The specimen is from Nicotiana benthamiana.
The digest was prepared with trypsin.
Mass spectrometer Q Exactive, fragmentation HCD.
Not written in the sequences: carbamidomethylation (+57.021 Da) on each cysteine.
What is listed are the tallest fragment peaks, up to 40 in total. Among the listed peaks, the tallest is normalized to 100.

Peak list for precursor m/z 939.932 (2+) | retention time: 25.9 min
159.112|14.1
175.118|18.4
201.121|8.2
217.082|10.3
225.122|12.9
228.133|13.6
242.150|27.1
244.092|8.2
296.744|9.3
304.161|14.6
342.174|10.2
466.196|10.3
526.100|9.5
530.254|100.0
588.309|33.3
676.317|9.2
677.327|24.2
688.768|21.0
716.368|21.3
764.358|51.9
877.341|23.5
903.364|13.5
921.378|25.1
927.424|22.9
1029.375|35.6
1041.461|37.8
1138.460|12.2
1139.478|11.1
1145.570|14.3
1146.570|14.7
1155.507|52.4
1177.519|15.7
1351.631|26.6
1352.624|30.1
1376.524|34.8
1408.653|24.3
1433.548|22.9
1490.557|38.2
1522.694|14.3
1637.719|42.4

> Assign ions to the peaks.
175.118 → y1+
304.161 → y2+
530.254 → y4+
677.327 → y5+
764.358 → y6+
927.424 → y7+
1041.461 → y8+
1155.507 → y9+
1351.631 → y11+
676.317 → y11++
1408.653 → y12+
1522.694 → y13+
1637.719 → y14+
242.150 → b2+
225.122 → b2-NH3+
244.092 → int. QD
1352.624 → y11+ isotope

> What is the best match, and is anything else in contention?
IQDNGPVNNYSFPEER, confident, 99%

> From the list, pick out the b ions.
b2.

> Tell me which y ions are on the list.
y1, y2, y4, y5, y6, y7, y8, y9, y11, y12, y13 and y14.

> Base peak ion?
Ion: y4+. m/z: 530.254. Corresponds to the last 4 residues (PEER), charge 1+.

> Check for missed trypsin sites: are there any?
No missed sites.